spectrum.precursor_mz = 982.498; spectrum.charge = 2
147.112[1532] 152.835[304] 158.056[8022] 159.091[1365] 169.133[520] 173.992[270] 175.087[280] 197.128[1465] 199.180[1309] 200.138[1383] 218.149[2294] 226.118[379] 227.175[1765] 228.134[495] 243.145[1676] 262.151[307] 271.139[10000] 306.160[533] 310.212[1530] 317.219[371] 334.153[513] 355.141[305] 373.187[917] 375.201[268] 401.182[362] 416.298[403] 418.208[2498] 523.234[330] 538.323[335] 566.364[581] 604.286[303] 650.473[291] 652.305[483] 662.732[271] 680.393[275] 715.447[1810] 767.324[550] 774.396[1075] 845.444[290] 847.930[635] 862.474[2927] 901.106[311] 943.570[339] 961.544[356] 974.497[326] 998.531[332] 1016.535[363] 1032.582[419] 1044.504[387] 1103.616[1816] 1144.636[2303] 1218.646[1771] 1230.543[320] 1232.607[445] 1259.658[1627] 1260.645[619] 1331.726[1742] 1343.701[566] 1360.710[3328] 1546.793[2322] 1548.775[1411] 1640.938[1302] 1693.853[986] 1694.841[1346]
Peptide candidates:
1) [Carbamyl]-NIFWTDSNLDRIEVAK (confidence 99%)
PTMs: carbamylation on the N-terminus | Theoretical neutral mass: 1962.9799 Da | Protein match: Nidogen-1 (NID1, P14543) | Protein positions: 1034-1049 | Taxon: Homo sapiens | Order not fixed by the main ion series: S7-N8, L9-D10, R11-E13
Identified fragments: 147.112 [y1], 218.149 [y2], 317.219 [y3], 715.447 [y6], 943.570 [y8], 1144.636 [y10], 1259.658 [y11], 1360.710 [y12], 1546.793 [y13], 1693.853 [y14], 158.056 [b1], 271.139 [b2], 418.208 [b3], 604.286 [b4], 200.138 [y2-H2O], 401.182 [b3-NH3], 243.145 [a2], 228.134 [int(NL)], 306.160 [int(FW-CO)], 334.153 [int(FW)], 159.091 [imm(W)]

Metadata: The biological material was derived from Homo sapiens. Conditions of this sample: material: lung tissue; clinical group: adjacent non-tumor lung; method: label-free LC-MS/MS, Q Exactive, basic reversed-phase fractionation; fraction: bRPLC fraction 11. Protease used: trypsin. Precursors were fragmented using HCD.